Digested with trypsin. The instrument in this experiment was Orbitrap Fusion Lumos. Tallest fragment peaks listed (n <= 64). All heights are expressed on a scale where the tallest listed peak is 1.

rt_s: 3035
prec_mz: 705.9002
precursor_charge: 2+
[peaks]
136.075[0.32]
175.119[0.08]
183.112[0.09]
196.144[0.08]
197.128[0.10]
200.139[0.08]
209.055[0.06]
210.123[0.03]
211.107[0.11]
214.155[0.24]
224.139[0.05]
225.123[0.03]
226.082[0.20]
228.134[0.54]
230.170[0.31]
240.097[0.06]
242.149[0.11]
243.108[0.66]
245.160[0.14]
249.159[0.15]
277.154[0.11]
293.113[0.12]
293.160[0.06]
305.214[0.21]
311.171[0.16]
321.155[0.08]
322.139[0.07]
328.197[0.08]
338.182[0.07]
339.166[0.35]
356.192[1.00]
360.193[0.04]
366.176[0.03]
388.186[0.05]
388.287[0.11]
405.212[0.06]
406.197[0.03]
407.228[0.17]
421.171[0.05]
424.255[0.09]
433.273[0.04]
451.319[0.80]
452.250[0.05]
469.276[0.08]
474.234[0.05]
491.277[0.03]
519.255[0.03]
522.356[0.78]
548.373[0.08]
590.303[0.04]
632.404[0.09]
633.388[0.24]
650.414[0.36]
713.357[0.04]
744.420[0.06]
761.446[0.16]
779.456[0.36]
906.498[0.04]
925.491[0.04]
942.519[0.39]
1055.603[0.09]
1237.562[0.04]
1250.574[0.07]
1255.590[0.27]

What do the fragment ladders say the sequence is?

Precursor m/z 705.9002, charge 2+, neutral mass 1409.786 Da.

Take water plus a proton (19.018) as the start and read the y series from the C-terminus:
y1 451.319: +432.301 = K(+304.21)
y2 522.356: +71.037 = A
y3 650.414: +128.058 = Q
y4 779.456: +129.042 = E
y5 942.519: +163.063 = Y
y6 1055.603: +113.084 = L/I
MH+ minus the last y ion: 355.19 = a stretch of undetermined residues

b series (read from the N-terminus; start 1.007, a proton):
b2 228.134: +227.127 = tentatively A + R, or L/I + N, or Q + V, order unknown
b3 356.192: +128.058 = Q
b4 469.276: +113.084 = L/I

Sequence with mass gaps: <gap 227.127>QLYEQAK(+304.21). Each L may be isoleucine.

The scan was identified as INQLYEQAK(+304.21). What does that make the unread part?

Gap 227.127 -> IN (227.127)
Total: 1409.784 Da calculated, 1409.786 Da from the precursor.

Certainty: firm, 99%
Marked peaks: 451.32 y1 | 522.36 y2 | 650.41 y3 | 779.46 y4 | 942.52 y5 | 1055.60 y6 | 228.13 b2 | 356.19 b3 | 469.28 b4 | 632.40 y3-H2O | 633.39 y3-NH3 | 761.45 y4-H2O | 925.49 y5-NH3 | 210.12 b2-H2O | 211.11 b2-NH3 | 338.18 b3-H2O | 339.17 b3-NH3 | 452.25 b4-NH3 | 200.14 a2 | 328.20 a3 | 214.16 int(QL-CO) | 242.15 int(QL) | 243.11 int(NQ) | 249.16 int(LY-CO) | 277.15 int(LY) | 293.11 int(YE) | 388.19 int(LYE-H2O) | 405.21 int(QLY) | 406.20 int(LYE) | 421.17 int(YEQ) | 519.26 int(NQLY) | 136.08 immonium Y | 305.21 cleaved tag